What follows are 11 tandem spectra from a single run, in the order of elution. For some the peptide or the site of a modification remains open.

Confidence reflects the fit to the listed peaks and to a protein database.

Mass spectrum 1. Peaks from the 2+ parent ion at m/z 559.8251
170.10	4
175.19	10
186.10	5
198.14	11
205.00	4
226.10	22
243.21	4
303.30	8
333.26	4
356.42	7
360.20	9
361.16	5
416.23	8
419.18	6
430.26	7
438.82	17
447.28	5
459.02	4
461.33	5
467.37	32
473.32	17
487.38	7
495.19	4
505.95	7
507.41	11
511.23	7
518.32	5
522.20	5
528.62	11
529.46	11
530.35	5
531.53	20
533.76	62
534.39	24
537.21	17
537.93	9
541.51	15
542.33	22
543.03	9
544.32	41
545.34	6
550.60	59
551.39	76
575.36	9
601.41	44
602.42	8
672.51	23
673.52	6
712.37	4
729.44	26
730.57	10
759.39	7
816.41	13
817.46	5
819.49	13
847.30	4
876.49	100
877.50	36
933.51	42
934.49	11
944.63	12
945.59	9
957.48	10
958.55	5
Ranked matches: not identified

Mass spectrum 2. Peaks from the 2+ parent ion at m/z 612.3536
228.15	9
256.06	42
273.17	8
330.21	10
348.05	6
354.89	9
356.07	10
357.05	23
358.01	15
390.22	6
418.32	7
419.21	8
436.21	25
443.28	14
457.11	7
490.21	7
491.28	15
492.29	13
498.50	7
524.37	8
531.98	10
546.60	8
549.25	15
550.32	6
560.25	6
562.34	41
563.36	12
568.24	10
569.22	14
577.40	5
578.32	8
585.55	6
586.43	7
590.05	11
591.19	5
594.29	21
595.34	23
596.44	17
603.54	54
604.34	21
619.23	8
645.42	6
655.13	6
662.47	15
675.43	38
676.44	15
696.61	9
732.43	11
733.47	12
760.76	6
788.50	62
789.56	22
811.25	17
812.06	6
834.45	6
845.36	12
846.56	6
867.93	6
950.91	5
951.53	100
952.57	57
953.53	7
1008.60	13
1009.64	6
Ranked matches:
- SK[+57.0215]YLIATTAAK (50%)
- [+57.0215]-SKYLIATTAAK (20%)
Same sequence; the site is what is uncertain.
Matched peaks for the first candidate: b2-NH3 at 256.06 | b2 at 273.17 | y4 at 390.22 | b3-NH3 at 419.21 | b3 at 436.21 | y5 at 491.28 | b4 at 549.25 | b4 isotope at 550.32 | y6 at 562.34 | y6 isotope at 563.36 | parent-H2O(2+) at 603.54 | b5-NH3 at 645.42 | b5 at 662.47 | y7 at 675.43 | y7 isotope at 676.44 | b6 at 733.47 | y8 at 788.50 | y8 isotope at 789.56 | b7 at 834.45 | y9 at 951.53 | y9 isotope at 952.57

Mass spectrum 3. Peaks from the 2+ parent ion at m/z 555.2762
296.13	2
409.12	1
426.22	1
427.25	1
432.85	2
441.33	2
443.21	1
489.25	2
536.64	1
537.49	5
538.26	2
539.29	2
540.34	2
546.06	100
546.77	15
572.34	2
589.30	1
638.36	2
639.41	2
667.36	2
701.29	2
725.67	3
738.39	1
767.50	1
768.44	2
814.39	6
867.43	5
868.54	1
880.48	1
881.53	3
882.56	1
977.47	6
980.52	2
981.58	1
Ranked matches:
- [+57.0215]-GKTVEELYN (50%)
- GK[+57.0215]TVEELYN (20%)
Same sequence; the site is what is uncertain.
Matched peaks for the first candidate: y2 at 296.13 | parent-H2O(2+) at 546.06 | b5 at 572.34 | b6 at 701.29 | b7 at 814.39 | y7 at 867.43 | y7 isotope at 868.54

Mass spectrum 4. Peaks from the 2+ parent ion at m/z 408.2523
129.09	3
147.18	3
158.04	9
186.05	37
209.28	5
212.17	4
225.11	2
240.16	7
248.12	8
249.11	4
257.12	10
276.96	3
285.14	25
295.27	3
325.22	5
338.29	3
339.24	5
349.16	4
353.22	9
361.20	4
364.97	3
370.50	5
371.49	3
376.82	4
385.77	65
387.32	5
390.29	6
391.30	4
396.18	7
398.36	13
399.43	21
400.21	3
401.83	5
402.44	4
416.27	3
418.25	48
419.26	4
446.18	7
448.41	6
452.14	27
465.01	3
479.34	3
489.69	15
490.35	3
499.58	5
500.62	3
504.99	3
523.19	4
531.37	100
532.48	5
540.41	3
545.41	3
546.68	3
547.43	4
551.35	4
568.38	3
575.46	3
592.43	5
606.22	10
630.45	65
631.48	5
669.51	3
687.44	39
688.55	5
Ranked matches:
- [+57.0215]-AGVIGLTK (80%)
Matched peaks: y1 at 147.18 | a2 at 158.04 | b2 at 186.05 | y2 at 248.12 | a3 at 257.12 | b3 at 285.14 | y3 at 361.20 | b4 at 398.36 | parent-H2O(2+) at 399.43 | y4 at 418.25 | y4 isotope at 419.26 | y5 at 531.37 | y5 isotope at 532.48 | b6 at 568.38 | y6 at 630.45 | y6 isotope at 631.48 | y7 at 687.44 | y7 isotope at 688.55

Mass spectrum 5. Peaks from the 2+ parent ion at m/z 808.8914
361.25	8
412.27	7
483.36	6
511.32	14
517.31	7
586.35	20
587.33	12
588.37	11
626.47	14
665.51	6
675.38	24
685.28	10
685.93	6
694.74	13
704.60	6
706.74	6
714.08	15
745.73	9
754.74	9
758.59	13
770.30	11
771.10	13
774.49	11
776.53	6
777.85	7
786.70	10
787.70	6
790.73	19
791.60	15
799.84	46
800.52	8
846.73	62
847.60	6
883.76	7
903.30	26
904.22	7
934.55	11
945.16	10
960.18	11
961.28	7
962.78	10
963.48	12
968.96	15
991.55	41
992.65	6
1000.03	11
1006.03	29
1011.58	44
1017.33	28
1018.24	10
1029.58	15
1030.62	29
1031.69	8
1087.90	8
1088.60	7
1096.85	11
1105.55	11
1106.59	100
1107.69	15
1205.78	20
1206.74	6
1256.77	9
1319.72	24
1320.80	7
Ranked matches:
- TPVNVN[+0.9840]GC[+57.0215]VSAGVGER (99%)
Share of listed intensity explained: 47%; Bond coverage: 11 of 15
Matched peaks: y3 at 361.25 | b4 at 412.27 | a5 at 483.36 | b5 at 511.32 | y5 at 517.31 | y6 at 588.37 | b6 at 626.47 | b7-H2O at 665.51 | y7 at 675.38 | y15(2+) at 758.59 | y8 at 774.49 | parent-H2O(2+) at 799.84 | y9 at 934.55 | y10 at 991.55 | y10 isotope at 992.65 | b10-H2O at 1011.58 | b10 at 1029.58 | y11-H2O at 1088.60 | y11 at 1106.59 | y11 isotope at 1107.69 | y12 at 1205.78 | y12 isotope at 1206.74 | b13 at 1256.77 | y13 at 1319.72 | y13 isotope at 1320.80

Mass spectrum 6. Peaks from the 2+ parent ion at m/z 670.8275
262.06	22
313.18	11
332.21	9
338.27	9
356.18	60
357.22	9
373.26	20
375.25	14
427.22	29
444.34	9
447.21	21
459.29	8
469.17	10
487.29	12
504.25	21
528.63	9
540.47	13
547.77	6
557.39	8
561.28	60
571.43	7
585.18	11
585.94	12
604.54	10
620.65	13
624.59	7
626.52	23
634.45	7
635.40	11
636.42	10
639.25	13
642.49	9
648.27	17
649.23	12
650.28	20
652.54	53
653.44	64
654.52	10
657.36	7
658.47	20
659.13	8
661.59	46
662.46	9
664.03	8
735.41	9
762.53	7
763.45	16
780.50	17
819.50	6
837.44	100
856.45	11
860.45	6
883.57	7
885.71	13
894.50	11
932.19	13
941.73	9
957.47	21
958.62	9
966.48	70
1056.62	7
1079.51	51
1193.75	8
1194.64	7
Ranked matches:
- FNLEYINN[+0.9840]NAK (85%)
- FNLEYINNN[+0.9840]AK (10%)
Same sequence; the site is what is uncertain.
Share of listed intensity explained: 45%; Bond coverage: 7 of 10
Matched peaks for the first candidate: b2 at 262.06 | y3 at 332.21 | b3 at 375.25 | y4 at 447.21 | b4-NH3 at 487.29 | b4 at 504.25 | y9(2+) at 540.47 | y5 at 561.28 | b5-NH3 at 650.28 | y6-NH3 at 657.36 | parent-H2O(2+) at 661.59 | b6-H2O at 762.53 | b6-NH3 at 763.45 | b6 at 780.50 | y7-H2O at 819.50 | y7 at 837.44 | b7 at 894.50 | y8 at 966.48 | y9 at 1079.51 | y10 at 1193.75

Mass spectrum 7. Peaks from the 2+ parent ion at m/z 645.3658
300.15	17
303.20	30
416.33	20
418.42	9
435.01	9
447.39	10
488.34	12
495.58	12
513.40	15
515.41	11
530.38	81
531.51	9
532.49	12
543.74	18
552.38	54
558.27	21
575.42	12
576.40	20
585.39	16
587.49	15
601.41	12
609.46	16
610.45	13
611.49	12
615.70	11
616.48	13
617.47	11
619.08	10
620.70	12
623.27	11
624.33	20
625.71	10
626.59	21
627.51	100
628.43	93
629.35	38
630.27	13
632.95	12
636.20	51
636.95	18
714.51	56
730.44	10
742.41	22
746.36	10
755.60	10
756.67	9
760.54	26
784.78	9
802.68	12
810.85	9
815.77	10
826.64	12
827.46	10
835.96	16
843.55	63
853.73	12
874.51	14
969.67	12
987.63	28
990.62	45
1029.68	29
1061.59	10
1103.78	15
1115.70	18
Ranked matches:
- SVLFEAINLQR (99%)
Share of listed intensity explained: 46%; Bond coverage: 8 of 10
Matched peaks: b3 at 300.15 | y2 at 303.20 | y3 at 416.33 | b4 at 447.39 | y4-NH3 at 513.40 | y4 at 530.38 | y4 isotope at 531.51 | y9(2+) at 552.38 | b5-H2O at 558.27 | b5 at 576.40 | parent-H2O(2+) at 636.20 | y6 at 714.51 | b7-H2O at 742.41 | b7 at 760.54 | y7 at 843.55 | b8 at 874.51 | b9-H2O at 969.67 | b9 at 987.63 | y8 at 990.62 | y9 at 1103.78 | b10 at 1115.70

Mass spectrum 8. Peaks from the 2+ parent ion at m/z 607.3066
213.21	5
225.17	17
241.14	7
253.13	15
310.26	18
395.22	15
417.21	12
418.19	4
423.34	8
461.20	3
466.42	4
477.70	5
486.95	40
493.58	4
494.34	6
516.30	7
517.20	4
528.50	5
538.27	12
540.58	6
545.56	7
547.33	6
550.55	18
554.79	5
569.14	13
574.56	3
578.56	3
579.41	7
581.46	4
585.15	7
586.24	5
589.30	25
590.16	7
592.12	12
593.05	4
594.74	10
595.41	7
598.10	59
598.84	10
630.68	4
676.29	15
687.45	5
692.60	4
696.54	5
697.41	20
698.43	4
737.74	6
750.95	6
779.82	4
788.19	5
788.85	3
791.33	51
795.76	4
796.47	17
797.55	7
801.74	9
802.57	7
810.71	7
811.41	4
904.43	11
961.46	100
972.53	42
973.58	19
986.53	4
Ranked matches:
- [+26.0157]-ILGIDEENER (80%)
Matched peaks: a2 at 225.17 | b2 at 253.13 | b3 at 310.26 | y3 at 418.19 | b4 at 423.34 | b5 at 538.27 | y4 at 547.33 | parent-H2O(2+) at 598.10 | y5 at 676.29 | y6 at 791.33 | b7 at 796.47 | b7 isotope at 797.55 | y7 at 904.43 | y8 at 961.46

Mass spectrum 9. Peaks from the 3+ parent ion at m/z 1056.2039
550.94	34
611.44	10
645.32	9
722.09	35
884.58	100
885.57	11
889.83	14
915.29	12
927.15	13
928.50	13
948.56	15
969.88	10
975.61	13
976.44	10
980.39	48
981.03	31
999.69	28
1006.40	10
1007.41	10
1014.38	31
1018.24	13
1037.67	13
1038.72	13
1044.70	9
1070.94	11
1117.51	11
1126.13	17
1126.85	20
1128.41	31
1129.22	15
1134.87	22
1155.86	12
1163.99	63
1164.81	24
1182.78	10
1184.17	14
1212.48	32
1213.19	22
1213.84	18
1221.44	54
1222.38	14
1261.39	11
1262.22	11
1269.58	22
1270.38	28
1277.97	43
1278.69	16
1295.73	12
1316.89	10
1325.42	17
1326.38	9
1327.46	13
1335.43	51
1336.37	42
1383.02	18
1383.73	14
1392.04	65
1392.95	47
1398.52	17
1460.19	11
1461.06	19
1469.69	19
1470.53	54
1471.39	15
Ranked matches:
- GLAEEQNGVQLMKPIDNLDNLLDRANER isolated at M+1 (75%)
- GLAEEQN[+0.9840]GVQLMKPIDNLDNLLDRANER (10%)
Matched peaks for the first candidate: y9(2+) at 550.94 | y5 at 645.32 | y12(2+) at 722.09 | y15(2+) at 884.58 | y16(2+) at 948.56 | y17(2+) at 1014.38 | y18(2+) at 1070.94 | y19(2+) at 1134.87 | y20(2+) at 1184.17 | y21(2+) at 1212.48 | y22(2+) at 1269.58 | y24(2+) or b13 at 1398.52

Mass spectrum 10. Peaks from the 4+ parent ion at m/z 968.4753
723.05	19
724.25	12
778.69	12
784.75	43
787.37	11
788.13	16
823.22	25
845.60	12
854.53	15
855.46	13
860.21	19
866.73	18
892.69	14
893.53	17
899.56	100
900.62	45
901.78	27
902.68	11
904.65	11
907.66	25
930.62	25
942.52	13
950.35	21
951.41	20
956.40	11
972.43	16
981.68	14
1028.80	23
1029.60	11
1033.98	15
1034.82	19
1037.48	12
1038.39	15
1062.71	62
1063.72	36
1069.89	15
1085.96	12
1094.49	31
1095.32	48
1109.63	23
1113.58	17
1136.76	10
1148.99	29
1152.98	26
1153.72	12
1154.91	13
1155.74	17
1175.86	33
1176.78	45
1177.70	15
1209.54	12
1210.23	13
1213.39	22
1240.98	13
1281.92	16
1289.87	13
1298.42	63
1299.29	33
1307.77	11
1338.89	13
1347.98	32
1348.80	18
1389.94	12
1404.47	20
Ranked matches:
- NEYHYEATWLHEASAGTLNYEDVLYPVESVLKK isolated at M+2 (50%)
- NEYHYEATWLHEASAGTLN[+0.9840]YEDVLYPVESVLKK isolated at M+1 (45%)
The 1 Da shift has two readings: isotope or deamidation.
Matched peaks for the first candidate: b11(2+) at 723.05 | b20(3+) at 784.75 | b13(2+) at 823.22 | b14(2+) at 866.73 | y8 at 899.56 | y8 isotope at 900.62 | b16(2+) at 930.62 | b18(2+) at 1037.48 | y9 at 1062.71 | y9 isotope at 1063.72 | y19(2+) at 1069.89 | b19(2+) at 1094.49 | y21(2+) at 1148.99 | y10 at 1175.86 | y22(2+) at 1213.39 | b21(2+) at 1240.98 | y23(2+) at 1281.92 | b22(2+) at 1298.42 | b10 at 1307.77 | b23(2+) at 1347.98 | y12 at 1389.94 | b24(2+) at 1404.47

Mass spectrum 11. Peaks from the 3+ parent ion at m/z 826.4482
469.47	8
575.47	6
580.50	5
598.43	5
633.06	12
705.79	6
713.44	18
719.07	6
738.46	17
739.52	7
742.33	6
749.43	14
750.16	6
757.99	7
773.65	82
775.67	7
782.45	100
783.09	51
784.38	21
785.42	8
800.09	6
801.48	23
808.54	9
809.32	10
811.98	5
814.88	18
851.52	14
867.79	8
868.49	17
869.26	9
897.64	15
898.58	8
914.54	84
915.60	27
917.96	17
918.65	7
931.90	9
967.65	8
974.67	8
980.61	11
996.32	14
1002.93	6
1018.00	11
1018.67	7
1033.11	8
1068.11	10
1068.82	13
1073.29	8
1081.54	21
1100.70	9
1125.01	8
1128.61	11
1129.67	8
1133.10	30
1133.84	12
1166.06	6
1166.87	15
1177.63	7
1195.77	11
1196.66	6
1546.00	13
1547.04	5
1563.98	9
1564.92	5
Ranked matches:
- [+57.0215]-LQGLGAGFIPGTLNTEIYDSIIK (35%)
Matched peaks: y5 at 575.47 | y10(2+) at 598.43 | b13-H2O(2+) at 633.06 | y6 at 738.46 | y6 isotope at 739.52 | b15(2+) at 749.43 | y14-H2O(2+) at 773.65 | y14(2+) at 782.45 | b8-NH3 at 784.38 | b8-NH3 isotope at 785.42 | b8 at 801.48 | y7 at 851.52 | b9 at 914.54 | b9 isotope at 915.60 | y18-H2O(2+) at 967.65 | y8 at 980.61 | y9 at 1081.54 | b21-H2O(2+) at 1100.70 | b22(2+) at 1166.06 | y10-H2O at 1177.63 | y10 at 1195.77 | y10 isotope at 1196.66 | y14 at 1563.98 | y14 isotope at 1564.92

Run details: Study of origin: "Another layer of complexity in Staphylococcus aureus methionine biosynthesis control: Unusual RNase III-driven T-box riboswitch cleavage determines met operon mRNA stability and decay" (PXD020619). The biological material was derived from Staphylococcus aureus subsp. aureus str. Newman. Enzymatic digestion was performed using trypsin. Peptide fragmentation: CID. The fragment scans are low resolution (about ±0.5 m/z).